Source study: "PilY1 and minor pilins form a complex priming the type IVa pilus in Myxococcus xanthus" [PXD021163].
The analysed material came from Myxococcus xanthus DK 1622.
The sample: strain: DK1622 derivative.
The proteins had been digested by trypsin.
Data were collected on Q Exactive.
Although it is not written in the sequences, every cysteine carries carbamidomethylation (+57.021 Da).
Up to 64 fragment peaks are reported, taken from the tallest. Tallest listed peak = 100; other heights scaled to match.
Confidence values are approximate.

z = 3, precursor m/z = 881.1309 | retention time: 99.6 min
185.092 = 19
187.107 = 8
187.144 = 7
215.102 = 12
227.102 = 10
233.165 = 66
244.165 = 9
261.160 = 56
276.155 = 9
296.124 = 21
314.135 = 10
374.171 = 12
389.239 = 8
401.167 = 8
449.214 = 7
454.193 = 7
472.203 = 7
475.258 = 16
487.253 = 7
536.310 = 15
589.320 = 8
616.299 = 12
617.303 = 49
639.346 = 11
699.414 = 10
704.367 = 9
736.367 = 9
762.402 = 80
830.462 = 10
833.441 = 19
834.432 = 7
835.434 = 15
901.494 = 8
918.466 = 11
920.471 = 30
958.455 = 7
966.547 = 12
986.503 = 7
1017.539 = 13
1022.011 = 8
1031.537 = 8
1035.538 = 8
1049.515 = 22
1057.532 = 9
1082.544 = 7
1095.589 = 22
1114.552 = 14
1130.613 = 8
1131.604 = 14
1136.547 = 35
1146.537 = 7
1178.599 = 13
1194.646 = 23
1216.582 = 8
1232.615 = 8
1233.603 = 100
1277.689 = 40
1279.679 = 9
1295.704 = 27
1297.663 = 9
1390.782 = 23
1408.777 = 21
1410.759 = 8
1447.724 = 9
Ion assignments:
276.16	y2
389.24	y3
536.31	y4
762.40	y6
833.44	y7
920.47	y8
1049.52	y9
1136.55	y10
1233.60	y11
617.30	y11++
1447.72	y13
261.16	b2
475.26	b4
966.55	b9
1095.59	b10
1194.65	b11
1295.70	b12
1408.78	b13
1216.58	y11-NH3
1277.69	b12-H2O
639.35	b12-H2O++
1390.78	b13-H2O
233.17	a2
185.09	int. PS
187.11	int. VD-CO
215.10	int. VD
227.10	int. PE
296.12	int. PSE-H2O
314.14	int. PSE
374.17	int. PEF
401.17	int. PSES
472.20	int. PSESA
487.25	int. PEFL
616.30	int. PEFLE
Suggested sequence: FLVDVLAAHEVTLPSESAPEFLEK (99%)
Calculated monoisotopic mass: 2640.3687 Da | Backbone bonds with an ion: 15 of 23 | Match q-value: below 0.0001 | Organism: Myxococcus xanthus | Observed mass: 2640.371 Da | Residues the ladder does not order: F1-L2, V3-D4, V5-H9, P19-E20, E23-K24